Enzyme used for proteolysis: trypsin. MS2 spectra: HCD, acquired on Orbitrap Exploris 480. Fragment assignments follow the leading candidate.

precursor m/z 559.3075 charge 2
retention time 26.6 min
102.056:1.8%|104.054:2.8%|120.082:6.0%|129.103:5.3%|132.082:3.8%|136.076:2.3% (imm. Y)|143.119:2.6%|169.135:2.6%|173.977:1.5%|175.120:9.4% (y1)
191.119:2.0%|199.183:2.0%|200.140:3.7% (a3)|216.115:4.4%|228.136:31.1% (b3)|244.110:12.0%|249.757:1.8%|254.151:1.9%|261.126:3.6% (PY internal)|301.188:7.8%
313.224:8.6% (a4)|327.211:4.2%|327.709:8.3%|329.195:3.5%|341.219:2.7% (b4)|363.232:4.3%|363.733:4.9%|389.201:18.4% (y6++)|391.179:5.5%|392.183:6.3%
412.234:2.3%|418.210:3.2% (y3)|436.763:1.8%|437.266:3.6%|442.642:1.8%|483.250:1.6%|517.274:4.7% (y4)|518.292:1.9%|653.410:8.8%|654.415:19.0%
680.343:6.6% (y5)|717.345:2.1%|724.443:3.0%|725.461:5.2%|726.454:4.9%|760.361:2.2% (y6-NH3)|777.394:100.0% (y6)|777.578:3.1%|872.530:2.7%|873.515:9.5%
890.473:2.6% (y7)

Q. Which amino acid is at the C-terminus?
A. The residue is arginine (R).

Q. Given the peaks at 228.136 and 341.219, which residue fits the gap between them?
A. A gap of 113.083 fits leucine or isoleucine (L/I), residue mass 113.084.

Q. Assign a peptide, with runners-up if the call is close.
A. GGLIPYVQDR (confidence 0.99)

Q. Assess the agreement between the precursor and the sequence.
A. With a calculated m/z of 559.3037, the error comes to +6.9 ppm.

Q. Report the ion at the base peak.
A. It is y6 at m/z 777.394: the last 6 residues (PYVQDR), charge 1+.

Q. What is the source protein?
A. 3-isopropylmalate dehydratase small subunit (leuD, A0A4P6I2W6, Solidesulfovibrio carbinolicus), residues 151 to 160.

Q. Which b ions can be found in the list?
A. b3 and b4.